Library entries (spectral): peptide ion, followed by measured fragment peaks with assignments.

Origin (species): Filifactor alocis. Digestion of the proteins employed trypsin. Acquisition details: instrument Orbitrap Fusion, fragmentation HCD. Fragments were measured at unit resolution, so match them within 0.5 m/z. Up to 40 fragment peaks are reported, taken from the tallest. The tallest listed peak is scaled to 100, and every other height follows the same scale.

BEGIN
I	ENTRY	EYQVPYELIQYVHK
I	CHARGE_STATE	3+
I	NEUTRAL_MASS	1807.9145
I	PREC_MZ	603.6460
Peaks
147.1(8) "y1",
183.2(10),
200.1(18),
233.1(32),
247.0(28),
261.0(23),
265.0(35) "a2",
266.1(13),
275.0(20) "b2-H2O",
284.2(23) "y2",
292.0(11),
390.1(29),
403.1(77) "b3-H2O",
404.1(12) "b3-H2O 13C",
421.1(11) "b3",
503.1(22),
546.4(10),
596.8(10) "y9²⁺",
617.0(8),
645.5(100) "y10²⁺",
646.3(17),
647.3(9),
656.2(8) "y5-H2O",
658.4(8),
659.4(8),
674.3(30) "y5",
675.3(10) "y5 13C",
695.0(23) "y11²⁺",
787.4(24) "y6",
788.4(9) "y6 13C",
797.7(9),
844.9(17),
900.5(18) "y7",
901.5(11) "y7 13C",
1006.4(9),
1029.4(38) "y8",
1030.4(22) "y8 13C",
1192.6(21) "y9",
1289.5(20) "y10",
1290.5(13) "y10 13C"
END
Est. probability: 99%

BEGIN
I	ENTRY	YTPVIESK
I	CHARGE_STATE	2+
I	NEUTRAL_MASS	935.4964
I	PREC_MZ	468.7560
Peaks
147.1(9) "y1",
149.0(9),
169.1(28),
175.0(15),
180.9(13),
192.0(89),
197.1(27),
218.0(10),
234.1(49) "y2",
237.1(70) "a2",
238.0(9),
265.1(31) "b2",
266.0(9),
272.1(9),
274.2(13),
292.1(10),
310.2(11),
336.7(85) "y6²⁺",
345.2(14),
355.1(9),
363.1(15) "y3",
364.3(10),
391.2(9),
394.2(9),
403.2(15),
411.2(9),
439.3(22),
447.0(8),
476.2(54) "y4",
516.4(13),
560.8(12),
575.3(27) "y5",
576.2(10) "y5 13C",
627.4(11),
644.3(17),
645.3(17),
654.4(13),
672.3(100) "y6",
673.3(33) "y6 13C",
804.3(18)
END
Est. probability: 99%

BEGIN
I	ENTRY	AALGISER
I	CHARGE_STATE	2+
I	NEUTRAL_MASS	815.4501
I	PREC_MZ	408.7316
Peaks
143.0(11) "b2",
147.1(7),
157.0(8) "y1-H2O",
158.2(5),
171.1(10),
175.1(14) "y1",
185.1(17),
186.2(5),
199.1(7),
211.1(7),
217.0(4),
226.0(5),
244.0(4),
270.4(4),
288.1(3),
291.7(3),
297.5(4),
313.1(5) "b4",
337.8(4) "y6²⁺",
356.2(6),
368.3(4),
374.2(9) "y3-NH3",
375.1(4),
391.1(25) "y3",
473.3(4),
504.2(13) "y4",
505.2(4) "y4 13C",
539.3(6),
543.0(4),
544.1(5) "y5-NH3",
561.3(100) "y5",
562.1(33) "y5 13C",
602.3(6),
603.3(12),
604.3(7),
674.4(33) "y6",
675.3(16) "y6 13C",
702.4(4),
703.5(3),
745.2(8) "y7"
END
Est. probability: 99%

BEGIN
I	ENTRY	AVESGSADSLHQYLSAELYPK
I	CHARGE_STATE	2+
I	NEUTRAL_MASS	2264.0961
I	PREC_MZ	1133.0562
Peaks
147.1(11) "y1",
226.1(28) "y2-H2O",
244.1(100) "y2",
245.1(12),
407.2(22) "y3",
539.2(11),
644.2(15),
645.0(27),
659.5(11),
799.6(19),
807.5(12) "y7",
809.0(11) "b16²⁺",
829.3(14),
847.4(12),
864.5(23),
873.5(19) "b17²⁺",
901.0(11),
903.0(11),
910.1(12),
919.5(13),
921.4(14),
930.1(20) "b18²⁺",
940.0(30) "y17²⁺",
984.1(12),
1008.5(10),
1039.7(11),
1047.9(21) "y19²⁺",
1054.4(11) "b11",
1077.5(15),
1083.5(23) "y9",
1123.9(16) "p-H2O²⁺",
1124.5(35),
1211.5(21) "y10",
1235.6(14),
1287.6(27),
1288.5(26),
1289.5(14),
1348.5(21) "y11",
1349.5(16) "y11 13C",
1459.5(17)
END
Est. probability: 99%

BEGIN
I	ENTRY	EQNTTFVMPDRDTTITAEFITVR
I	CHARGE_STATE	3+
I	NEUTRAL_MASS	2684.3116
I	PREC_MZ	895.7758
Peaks
173.1(20),
233.1(23),
244.2(23),
261.1(34),
390.1(22),
427.1(75),
442.2(24),
459.7(21),
469.0(19) "y8²⁺",
472.6(20),
571.2(22),
576.7(18),
684.3(21) "y12²⁺",
685.3(24),
730.7(42),
741.0(18),
761.8(18) "y13²⁺",
795.1(19),
831.4(75),
832.5(28),
856.4(19),
867.9(100) "y15²⁺",
869.0(26),
930.4(65),
931.3(62),
933.6(59) "y16²⁺",
936.3(33) "y8",
982.9(71) "y17²⁺",
1043.5(40),
1044.5(24),
1056.3(51),
1057.0(51) "y18²⁺",
1107.2(66) "y19²⁺",
1152.5(20),
1157.6(37) "y20²⁺",
1172.6(19),
1214.6(46) "y21²⁺",
1229.5(48),
1230.6(18),
1330.5(22)
END
Est. probability: 99%